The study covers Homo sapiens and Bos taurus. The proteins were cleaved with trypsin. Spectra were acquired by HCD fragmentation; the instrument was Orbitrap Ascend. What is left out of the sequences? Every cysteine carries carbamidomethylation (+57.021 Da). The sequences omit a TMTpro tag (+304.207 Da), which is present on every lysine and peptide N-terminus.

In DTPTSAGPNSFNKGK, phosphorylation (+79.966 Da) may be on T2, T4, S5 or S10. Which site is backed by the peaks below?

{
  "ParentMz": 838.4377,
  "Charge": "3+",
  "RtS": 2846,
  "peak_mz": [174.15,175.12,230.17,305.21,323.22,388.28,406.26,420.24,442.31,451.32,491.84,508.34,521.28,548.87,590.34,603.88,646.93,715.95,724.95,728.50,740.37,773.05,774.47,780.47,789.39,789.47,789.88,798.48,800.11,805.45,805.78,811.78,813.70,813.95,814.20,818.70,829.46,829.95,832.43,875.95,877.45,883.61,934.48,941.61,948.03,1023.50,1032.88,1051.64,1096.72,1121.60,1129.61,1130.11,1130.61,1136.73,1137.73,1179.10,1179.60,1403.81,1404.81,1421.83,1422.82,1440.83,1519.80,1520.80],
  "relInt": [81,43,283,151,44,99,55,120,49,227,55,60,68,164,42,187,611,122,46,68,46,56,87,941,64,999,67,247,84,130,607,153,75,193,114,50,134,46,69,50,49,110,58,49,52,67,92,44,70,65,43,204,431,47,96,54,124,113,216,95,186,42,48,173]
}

The modified site is S10, giving DTPTSAGPNS(ph)FNKGK. Agreement with b6 at 877.45 and b7 at 934.48 is found for S10 but not for S5. The ion evidence from b6 at 877.45 and b7 at 934.48 matches a modified S10 and not a modification on T4. Localization to S10 is in line with b2 at 521.28, b6 at 877.45 and b7 at 934.48; localization to T2 is not.

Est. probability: 98%
What each peak is:
m/z 305.21: tag ion
m/z 420.24: b1
m/z 451.32: y1
m/z 508.34: y2
m/z 521.28: b2
m/z 590.34: a3
m/z 805.78: precursor-H3PO4³⁺
m/z 832.43: precursor-H2O³⁺
m/z 877.45: b6
m/z 934.48: b7
m/z 948.03: y13-H3PO4²⁺